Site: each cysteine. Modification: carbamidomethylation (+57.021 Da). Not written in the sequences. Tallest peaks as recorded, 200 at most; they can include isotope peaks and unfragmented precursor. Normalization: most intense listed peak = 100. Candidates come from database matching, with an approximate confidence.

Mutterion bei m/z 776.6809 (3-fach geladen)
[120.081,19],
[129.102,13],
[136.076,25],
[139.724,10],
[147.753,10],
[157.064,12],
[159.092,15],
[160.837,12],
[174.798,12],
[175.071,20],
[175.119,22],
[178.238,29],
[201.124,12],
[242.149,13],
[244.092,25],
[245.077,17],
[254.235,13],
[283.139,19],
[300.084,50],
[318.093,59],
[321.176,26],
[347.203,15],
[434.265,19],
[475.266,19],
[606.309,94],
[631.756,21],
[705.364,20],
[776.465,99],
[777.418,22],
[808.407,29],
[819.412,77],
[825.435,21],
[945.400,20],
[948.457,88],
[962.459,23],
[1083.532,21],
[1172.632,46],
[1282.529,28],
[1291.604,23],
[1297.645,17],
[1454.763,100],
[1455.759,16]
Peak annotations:
y1	175.12
y3	347.20
y4	475.27
y5	606.31
y6	705.36
y7	819.41
y8	948.46
y11	1291.60
immonium Y	136.08
immonium W	159.09
First choice: NKDTWNDYDEVENVMQTAR
Probability: 0.90
Other contenders: none in contention
Elemental formula: C97H146N28O37S; Calculated monoisotopic mass: 2327.0124 Da; Precursor mass error: +3.6 ppm; Matched intensity: 32%; Bond coverage: 8 of 18; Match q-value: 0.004; Taxon: Trichoplusia ni; Observed mass: 2327.021 Da

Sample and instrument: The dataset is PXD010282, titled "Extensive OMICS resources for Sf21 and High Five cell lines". Species in the dataset: Spodoptera frugiperda and Trichoplusia ni. Recorded for this sample: strain: High Five; material: cells; extract: tryptic peptides, high pH reversed-phase prefractionated; method: MaxQuant Andromeda peak list, HCD FTMS. The digest was prepared with trypsin. Where isotope peaks gave a fragment's charge, it was converted to its singly charged m/z.